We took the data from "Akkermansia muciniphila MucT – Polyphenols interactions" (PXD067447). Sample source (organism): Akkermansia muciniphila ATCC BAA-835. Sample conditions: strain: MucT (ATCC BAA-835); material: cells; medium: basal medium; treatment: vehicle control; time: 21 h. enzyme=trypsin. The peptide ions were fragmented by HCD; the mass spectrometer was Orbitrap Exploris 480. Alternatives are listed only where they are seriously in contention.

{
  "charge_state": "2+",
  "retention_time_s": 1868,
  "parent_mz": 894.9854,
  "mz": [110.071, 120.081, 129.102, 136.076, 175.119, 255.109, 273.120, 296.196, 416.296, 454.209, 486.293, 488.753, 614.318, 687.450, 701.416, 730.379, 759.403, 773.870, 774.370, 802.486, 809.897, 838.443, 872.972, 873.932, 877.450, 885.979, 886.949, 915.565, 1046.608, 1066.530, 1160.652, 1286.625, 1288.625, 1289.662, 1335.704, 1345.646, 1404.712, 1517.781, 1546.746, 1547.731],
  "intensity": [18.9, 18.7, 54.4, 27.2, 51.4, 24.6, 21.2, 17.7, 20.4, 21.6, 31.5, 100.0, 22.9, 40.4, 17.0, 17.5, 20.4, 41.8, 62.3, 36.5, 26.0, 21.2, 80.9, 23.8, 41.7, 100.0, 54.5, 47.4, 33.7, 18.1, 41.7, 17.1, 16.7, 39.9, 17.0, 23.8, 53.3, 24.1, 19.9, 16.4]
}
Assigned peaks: y9^2+ at 488.753 | parent-18^2+ at 885.979 | y1 at 175.119 | y13-17 at 1345.646 | y6-18 at 614.318 | y16^2+ at 838.443 | b3-18 at 296.196 | y12-17 at 1288.625
Best hit: LSLLGTLDRTSTPMGAR
Probability: 60%
Lower-ranked matches: something else [40%]
Measured neutral mass: 1787.956 Da